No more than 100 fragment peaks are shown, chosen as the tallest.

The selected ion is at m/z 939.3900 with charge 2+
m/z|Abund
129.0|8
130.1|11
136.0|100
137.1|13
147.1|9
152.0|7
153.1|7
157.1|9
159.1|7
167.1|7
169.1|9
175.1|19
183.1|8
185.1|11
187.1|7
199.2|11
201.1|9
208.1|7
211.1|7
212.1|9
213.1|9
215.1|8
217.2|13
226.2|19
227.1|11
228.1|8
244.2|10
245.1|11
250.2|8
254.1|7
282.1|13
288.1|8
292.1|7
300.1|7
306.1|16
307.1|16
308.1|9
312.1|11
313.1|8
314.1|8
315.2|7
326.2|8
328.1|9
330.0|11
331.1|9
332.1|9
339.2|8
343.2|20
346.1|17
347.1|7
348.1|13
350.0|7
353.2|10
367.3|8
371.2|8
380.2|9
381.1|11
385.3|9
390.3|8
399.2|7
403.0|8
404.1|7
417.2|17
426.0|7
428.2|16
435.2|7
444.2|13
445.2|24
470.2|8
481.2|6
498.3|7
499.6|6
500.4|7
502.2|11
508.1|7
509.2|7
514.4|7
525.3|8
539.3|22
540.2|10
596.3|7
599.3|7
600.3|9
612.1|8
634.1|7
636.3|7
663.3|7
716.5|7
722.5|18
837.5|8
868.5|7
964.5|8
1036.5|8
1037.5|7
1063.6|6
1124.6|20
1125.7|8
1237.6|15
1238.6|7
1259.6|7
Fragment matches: {"157.1": "y1-H2O", "175.1": "y1", "217.2": "b2-H3PO4", "326.2": "y3-NH3", "343.2": "y3", "346.1": "b3-H3PO4", "426.0": "b3-H2O", "444.2": "b3", "445.2": "b4-H3PO4", "525.3": "b4-H2O", "539.3": "y5", "540.2": "y5 13C", "722.5": "y8-H3PO4", "837.5": "y9-H3PO4", "1036.5": "y10", "1124.6": "y12-H3PO4", "1125.7": "y12-H3PO4 13C", "1237.6": "y13-H3PO4", "1238.6": "y13-H3PO4 13C"}
Peptide candidates:
1. S[+79.9663]M[+15.9949]EVLSVTDGGS[+79.9663]PVPAR 98%
Formula: C71H122N20O33P2S
Calculated mass: 1876.7679 Da
Error: -1.3 ppm
Intensity explained: 24%
Order taken from the database: S1-E3, V4-V7, T8-S12, P13-V14, P15-A16

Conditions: Source species: Mus musculus. The instrument was Orbitrap Fusion Lumos. Low-resolution MS/MS; allow 0.5 m/z on fragment masses.